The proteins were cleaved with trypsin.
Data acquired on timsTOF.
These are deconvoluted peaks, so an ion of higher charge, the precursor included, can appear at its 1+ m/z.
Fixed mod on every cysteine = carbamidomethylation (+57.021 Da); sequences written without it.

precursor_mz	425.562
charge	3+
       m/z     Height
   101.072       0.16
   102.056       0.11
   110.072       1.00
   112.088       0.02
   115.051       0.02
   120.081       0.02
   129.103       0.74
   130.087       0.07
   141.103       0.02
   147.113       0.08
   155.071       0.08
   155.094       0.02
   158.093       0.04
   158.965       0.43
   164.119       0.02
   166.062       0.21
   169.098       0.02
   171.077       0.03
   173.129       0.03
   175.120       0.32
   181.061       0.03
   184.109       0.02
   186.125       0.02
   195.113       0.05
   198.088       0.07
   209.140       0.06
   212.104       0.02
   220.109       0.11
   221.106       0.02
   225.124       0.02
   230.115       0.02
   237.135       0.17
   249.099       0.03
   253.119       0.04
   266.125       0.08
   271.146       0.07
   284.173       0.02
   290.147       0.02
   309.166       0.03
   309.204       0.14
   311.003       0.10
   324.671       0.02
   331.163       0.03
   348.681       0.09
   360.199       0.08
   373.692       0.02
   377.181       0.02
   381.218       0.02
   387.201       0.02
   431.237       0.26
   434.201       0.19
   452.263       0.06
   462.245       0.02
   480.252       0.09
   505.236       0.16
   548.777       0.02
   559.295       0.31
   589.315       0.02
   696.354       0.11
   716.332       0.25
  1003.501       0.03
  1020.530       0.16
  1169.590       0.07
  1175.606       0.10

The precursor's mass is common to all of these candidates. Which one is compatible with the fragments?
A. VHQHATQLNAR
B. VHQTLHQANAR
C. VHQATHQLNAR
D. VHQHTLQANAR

Chosen: B (VHQTLHQANAR).

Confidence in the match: 99%
Peak annotations: 175.120: y1, 360.199: y3, 431.237: y4, 559.295: y5, 696.354: y6, 348.681: y6^2+, 1175.606: y10, 237.135: b2, 158.093: y1-NH3, 1020.530: y9-H2O, 209.140: a2, 212.104: internal-QT-H2O, 230.115: internal-QT, 266.125: internal-HQ, 101.072: immonium Q, 110.072: immonium H, 112.088: immonium R-NH3